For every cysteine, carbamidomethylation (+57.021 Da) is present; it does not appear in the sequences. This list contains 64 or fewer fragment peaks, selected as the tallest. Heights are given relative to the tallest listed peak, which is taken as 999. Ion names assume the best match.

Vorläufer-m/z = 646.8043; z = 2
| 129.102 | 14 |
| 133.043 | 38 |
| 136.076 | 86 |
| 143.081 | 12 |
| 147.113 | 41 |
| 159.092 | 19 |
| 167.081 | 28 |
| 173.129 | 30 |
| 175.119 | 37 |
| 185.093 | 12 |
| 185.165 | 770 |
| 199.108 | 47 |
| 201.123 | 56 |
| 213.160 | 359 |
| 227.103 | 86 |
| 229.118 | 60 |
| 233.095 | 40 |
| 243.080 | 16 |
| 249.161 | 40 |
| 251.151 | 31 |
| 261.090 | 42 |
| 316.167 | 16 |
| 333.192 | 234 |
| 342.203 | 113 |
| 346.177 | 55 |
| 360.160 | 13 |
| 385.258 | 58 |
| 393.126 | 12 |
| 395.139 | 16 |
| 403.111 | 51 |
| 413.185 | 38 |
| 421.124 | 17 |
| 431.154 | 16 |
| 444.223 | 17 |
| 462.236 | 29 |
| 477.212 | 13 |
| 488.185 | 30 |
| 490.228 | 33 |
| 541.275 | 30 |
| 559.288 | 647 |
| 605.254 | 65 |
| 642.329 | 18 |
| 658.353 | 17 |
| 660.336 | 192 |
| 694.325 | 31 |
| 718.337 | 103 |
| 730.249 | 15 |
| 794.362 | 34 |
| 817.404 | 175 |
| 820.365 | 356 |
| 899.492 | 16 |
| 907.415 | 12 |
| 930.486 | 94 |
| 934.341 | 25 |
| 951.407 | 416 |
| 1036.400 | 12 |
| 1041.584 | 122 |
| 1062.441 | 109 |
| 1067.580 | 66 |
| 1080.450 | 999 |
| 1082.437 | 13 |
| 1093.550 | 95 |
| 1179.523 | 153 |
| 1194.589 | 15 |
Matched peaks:
y1 147.11
y2 333.19
y3 462.24
y4 559.29
y5 660.34
y6 820.37
y7 951.41
y8 1080.45
y9 1179.52
b2 213.16
b3 342.20
y1-H2O 129.10
y2-NH3 316.17
y3-H2O 444.22
y4-H2O 541.28
y5-H2O 642.33
y8-H2O 1062.44
a2 185.17
internal TP 199.11
internal VE-CO 201.12
internal PE 227.10
internal VE 229.12
internal EM-CO 233.10
internal EM-H2O 243.08
internal EM 261.09
internal VEM 360.16
internal MCT 393.13
internal EMC-H2O 403.11
internal PEW 413.19
internal EMC 421.12
internal CTPE 488.19
immonium C(cam) 133.04
immonium W 159.09
Top hit: LVEMCTPEWK, firm, 99%
PTMs: only the fixed ones; Elemental formula: C57H89N13O17S2; Calculated monoisotopic mass: 1291.5941 Da; Precursor error: -0.0 ppm; Explained intensity: 79%; Backbone bonds with an ion: 9 of 9; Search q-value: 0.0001; Protein: Uncharacterized protein LOC113509034 isoform X3 (LOC113509034, A0A7E5X655); Residues: 890-899; Measured neutral mass: 1291.594 Da; Order not shown by the fragments: none

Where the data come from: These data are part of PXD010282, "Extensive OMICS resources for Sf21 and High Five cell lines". Species listed for the study: Spodoptera frugiperda and Trichoplusia ni. The sample: strain: High Five; material: cells; extract: tryptic peptides, high pH reversed-phase prefractionated; method: MaxQuant Andromeda peak list, HCD FTMS. Enzyme used for proteolysis: trypsin. Where isotope peaks gave a fragment's charge, it was converted to its singly charged m/z.